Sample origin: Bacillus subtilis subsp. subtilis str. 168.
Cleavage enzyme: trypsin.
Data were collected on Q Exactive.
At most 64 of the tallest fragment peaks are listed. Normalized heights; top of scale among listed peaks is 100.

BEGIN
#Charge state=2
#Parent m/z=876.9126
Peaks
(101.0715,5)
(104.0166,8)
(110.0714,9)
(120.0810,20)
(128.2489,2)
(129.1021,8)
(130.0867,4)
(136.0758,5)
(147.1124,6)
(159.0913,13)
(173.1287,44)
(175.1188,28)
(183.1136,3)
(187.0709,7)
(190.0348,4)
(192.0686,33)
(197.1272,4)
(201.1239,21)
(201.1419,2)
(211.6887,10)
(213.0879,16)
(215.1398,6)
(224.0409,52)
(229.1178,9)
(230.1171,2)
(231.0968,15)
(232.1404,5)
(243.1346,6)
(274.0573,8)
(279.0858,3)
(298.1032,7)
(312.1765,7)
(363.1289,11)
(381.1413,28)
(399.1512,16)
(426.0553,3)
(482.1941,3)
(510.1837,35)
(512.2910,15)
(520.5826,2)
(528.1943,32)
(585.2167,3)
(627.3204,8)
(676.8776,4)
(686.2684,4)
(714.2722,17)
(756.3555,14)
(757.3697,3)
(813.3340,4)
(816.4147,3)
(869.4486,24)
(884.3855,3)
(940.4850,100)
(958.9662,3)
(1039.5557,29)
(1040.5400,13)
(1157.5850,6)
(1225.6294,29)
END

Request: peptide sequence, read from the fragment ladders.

At charge 2+, a precursor m/z of 876.9126 gives a neutral mass of 1751.811 Da.

y-ion ladder, read starting at the C-terminus, from H2O plus a proton (19.018):
y1 175.1188: +156.1010 = R
y2 312.1765: +137.0577 = H
y4 512.2910: +200.1145 = a mass that would fit L/I + S, or T + V
y5 627.3204: +115.0294 = D
y6 756.3555: +129.0351 = E
y7 869.4486: +113.0931 = L/I
y8 940.4850: +71.0364 = A
y9 1039.5557: +99.0707 = V
y10 1225.6294: +186.0737 = W
End of the y ladder to MH+: 527.19 = an unresolved gap

b ions: N-terminus first, starting mass one proton (1.007):
b? 298.1032: +297.0959 = an unresolved gap
b? 399.1512: +101.0480 = T
b? 528.1943: +129.0431 = E
b? 714.2722: +186.0779 = W
b? 813.3340: +99.0618 = V
b? 884.3855: +71.0515 = A

Sequence with mass gaps: {297.0959}TEWVALED{200.1145}HR. Leu and Ile weigh the same, so both are written L.

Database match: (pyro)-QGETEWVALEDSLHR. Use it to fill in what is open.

- (pyro)-QGE: calculated 297.096, observed 297.0959
- SL: calculated 200.116, observed 200.1145
The whole peptide comes to 1751.811 Da, against 1751.811 measured.

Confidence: near certain, 99%
Peak annotations: imm Q 101.0715, imm H 110.0714, imm W 159.0913, internal SL-CO 173.1287, y1 175.1188, internal SL-H2O 183.1136, internal GE 187.0709, internal SL 201.1239, internal ET-H2O 213.0879, internal LE-CO 215.1398, internal ET 231.0968, internal LE 243.1346, b3 298.1032, y2 312.1765, b4-H2O 381.1413, b4 399.1512, b5-H2O 510.1837, y4 512.2910, b5 528.1943, y5 627.3204, b6 714.2722, y6 756.3555, b7 813.3340, y7 869.4486, b8 884.3855, y8 940.4850, y9 1039.5557, y10 1225.6294